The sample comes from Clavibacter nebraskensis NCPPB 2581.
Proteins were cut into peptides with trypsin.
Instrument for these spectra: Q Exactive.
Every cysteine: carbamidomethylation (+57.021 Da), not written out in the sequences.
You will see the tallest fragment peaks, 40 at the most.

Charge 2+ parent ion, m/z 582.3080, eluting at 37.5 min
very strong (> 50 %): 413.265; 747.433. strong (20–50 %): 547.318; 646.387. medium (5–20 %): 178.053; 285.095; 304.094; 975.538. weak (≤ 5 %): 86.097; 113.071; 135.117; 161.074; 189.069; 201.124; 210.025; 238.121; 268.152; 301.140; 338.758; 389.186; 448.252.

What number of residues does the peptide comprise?
It has 11 residues.

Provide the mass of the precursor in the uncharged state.
1162.601 Da [(m/z − 1.00728) × 2].

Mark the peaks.
y4: 448.252
y5 +V: 547.318
y6 +V: 646.387
y7 +T: 747.433
y9 +DI: 975.538
b2 +GM: 189.069
b3 +D: 304.094
a2: 161.074
TV internal: 201.124
Imm-L/I: 86.097

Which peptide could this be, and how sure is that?
GMDITVVTTAR, 0.99

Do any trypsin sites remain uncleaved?
No missed cleavages.

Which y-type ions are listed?
y4, y5, y6, y7 and y9.